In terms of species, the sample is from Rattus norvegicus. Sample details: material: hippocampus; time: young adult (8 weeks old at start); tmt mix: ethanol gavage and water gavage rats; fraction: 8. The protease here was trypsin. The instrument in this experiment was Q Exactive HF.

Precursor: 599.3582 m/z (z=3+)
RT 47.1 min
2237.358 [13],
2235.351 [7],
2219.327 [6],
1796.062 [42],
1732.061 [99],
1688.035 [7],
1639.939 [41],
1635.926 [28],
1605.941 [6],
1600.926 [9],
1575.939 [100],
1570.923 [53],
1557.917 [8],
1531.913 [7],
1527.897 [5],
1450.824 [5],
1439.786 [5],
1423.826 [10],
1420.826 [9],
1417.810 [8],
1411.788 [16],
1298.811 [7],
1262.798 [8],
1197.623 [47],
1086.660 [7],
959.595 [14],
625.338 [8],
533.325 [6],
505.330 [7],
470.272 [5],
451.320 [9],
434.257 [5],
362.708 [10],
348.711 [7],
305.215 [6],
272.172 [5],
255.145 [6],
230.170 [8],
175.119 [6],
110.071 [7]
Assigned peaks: y1 +R = 175.119, y2 +P = 272.172, y4 +PT = 470.272, b1 +[TMTpro]-E = 434.257, b2 +V = 533.325, y2-NH3 = 255.145, y7-CH4SO = 1086.660, y9-CH4SO = 1298.811, b6-CH4SO = 1262.798, a2 = 505.330, prec = 1796.062, intact tag = 305.215
Possible sequences: {"[TMTpro]-EVITM[Oxidation]K[TMTpro]PTPR": "good"}
Elemental formula: C67[13C]14H140N16[15N]4O22S
Monoisotopic mass: 1795.0523 Da
Precursor error: +0.3 ppm
Bonds covered: 5 of 9
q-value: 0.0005